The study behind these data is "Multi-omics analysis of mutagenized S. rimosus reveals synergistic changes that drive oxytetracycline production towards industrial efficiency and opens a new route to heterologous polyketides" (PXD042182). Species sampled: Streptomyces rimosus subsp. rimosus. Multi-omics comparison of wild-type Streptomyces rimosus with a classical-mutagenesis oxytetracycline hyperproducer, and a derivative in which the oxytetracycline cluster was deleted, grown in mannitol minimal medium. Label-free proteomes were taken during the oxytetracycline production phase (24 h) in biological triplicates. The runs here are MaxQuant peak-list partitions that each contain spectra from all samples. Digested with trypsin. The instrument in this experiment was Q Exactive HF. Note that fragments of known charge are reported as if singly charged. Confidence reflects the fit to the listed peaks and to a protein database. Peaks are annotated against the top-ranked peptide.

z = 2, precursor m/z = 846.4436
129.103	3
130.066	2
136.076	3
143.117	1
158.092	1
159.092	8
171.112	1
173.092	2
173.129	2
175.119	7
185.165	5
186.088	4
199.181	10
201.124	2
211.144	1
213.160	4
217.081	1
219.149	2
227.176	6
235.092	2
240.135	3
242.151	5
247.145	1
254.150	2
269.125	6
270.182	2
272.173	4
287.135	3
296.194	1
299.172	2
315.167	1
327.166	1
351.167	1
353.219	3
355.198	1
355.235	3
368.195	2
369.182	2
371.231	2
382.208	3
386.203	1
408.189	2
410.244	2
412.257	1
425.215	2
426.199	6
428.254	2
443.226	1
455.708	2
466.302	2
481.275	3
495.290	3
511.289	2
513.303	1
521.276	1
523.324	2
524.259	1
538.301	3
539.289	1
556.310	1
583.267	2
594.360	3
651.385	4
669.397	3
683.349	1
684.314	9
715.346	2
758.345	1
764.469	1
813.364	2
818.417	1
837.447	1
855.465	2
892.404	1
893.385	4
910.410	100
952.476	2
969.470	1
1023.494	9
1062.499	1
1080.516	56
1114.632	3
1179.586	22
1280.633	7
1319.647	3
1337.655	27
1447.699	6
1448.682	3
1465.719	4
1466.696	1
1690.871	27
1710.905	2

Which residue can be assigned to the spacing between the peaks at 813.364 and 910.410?
Peak-to-peak difference 97.046; matches proline (P), residue mass 97.053.

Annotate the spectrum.
ion	m/z
y8	910.410
y10	1080.516
y13	1337.655
y11	1179.586
a2	199.181
y6	684.314
y9	1023.494
y12	1280.633
y1	175.119
b2	227.176
y14-H2O	1447.699
QGT-H2O internal	269.125
LQ internal	242.151
y14	1465.719
y8-NH3	893.385
b7-H2O	651.385
QG internal	186.088
y13-H2O	1319.647
QGT internal	287.135
y14-NH3	1448.682
b5-H2O	495.290
b3	355.235
immonium Y	136.076
b7	669.397
b6-H2O	594.360
y5	583.267
VGI internal	270.182
LQG internal	299.172
TVGI internal	371.231
TV internal	201.124
TV-CO internal	173.129
y8++	455.708
y7	813.364
GI-CO internal	143.117
y10-H2O	1062.499
y8-H2O	892.404
GI internal	171.112
QGTV internal	386.203
b8-H2O	764.469
b5	513.303
y1-NH3	158.092
GTVG internal	315.167
b4	412.257
IP internal	211.144
precursor-H2O++	837.447

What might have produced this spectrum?
ILQGTVGIPETGGMYR [very strong]

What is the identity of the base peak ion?
Identity of m/z 910.410: y8 - the last 8 residues (PETGGMYR), charge 1+.

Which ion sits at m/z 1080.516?
m/z 1080.516 represents y10, namely the last 10 residues (GIPETGGMYR), charge 1+.

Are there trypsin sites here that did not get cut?
No, none.